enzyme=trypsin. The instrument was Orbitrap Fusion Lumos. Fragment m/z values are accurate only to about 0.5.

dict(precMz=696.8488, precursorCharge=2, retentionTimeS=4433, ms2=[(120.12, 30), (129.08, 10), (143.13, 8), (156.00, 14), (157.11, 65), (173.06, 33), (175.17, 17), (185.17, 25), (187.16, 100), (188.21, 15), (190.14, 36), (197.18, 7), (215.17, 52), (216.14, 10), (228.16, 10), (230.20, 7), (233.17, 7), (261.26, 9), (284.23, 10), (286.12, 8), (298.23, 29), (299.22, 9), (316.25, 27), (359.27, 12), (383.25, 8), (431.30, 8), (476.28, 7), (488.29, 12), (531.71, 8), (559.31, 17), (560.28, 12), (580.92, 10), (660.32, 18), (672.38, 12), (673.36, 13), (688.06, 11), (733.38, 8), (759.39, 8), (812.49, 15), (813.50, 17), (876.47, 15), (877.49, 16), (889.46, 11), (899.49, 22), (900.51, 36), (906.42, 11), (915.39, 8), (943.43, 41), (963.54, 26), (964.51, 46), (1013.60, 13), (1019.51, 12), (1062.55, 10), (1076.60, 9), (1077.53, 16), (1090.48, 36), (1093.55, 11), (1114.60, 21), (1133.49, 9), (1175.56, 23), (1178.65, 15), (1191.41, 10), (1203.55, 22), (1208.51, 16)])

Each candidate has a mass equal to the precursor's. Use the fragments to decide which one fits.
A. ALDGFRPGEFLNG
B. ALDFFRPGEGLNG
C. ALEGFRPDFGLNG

The answer is ALDGFRPGEFLNG, option A.

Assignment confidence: 99%
Interpreted peaks: y2 (190.14), y7 (733.38), y8 (889.46), y10 (1093.55), y11 (1208.51), b2 (185.17), b6 (660.32), b9 (943.43), b10 (1090.48), b11 (1203.55), y2-NH3 (173.06), y3-NH3 (286.12), y9-NH3 (1019.51), a2 (157.11), a5 (476.28), a9 (915.39), a10 (1062.55), a11 (1175.56), prec-H2O++ (688.06), F immonium (120.12)